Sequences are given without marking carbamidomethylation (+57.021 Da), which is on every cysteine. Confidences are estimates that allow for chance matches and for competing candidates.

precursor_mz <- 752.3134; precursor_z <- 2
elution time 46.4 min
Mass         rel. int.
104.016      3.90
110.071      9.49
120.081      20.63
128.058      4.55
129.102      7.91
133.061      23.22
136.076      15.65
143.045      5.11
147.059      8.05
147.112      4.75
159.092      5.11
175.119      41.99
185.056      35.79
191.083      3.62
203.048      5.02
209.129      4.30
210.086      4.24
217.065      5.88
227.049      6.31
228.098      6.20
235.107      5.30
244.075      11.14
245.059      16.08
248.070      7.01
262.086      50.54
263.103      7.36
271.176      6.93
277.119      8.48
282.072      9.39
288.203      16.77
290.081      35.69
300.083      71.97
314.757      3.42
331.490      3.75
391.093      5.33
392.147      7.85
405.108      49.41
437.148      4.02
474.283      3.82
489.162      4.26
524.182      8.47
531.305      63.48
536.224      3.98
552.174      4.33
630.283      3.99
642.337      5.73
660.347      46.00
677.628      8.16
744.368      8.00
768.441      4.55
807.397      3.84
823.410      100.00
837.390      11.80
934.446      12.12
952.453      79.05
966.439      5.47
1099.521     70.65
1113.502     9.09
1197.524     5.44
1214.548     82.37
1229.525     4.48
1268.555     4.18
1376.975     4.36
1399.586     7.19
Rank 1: unassigned
Precursor neutral mass: 1502.612 Da

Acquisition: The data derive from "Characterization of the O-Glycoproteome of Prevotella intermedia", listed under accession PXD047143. Organism(s): Prevotella intermedia ATCC 25611 = DSM 20706. The protease used was trypsin. Analysis was carried out on Orbitrap Fusion Lumos.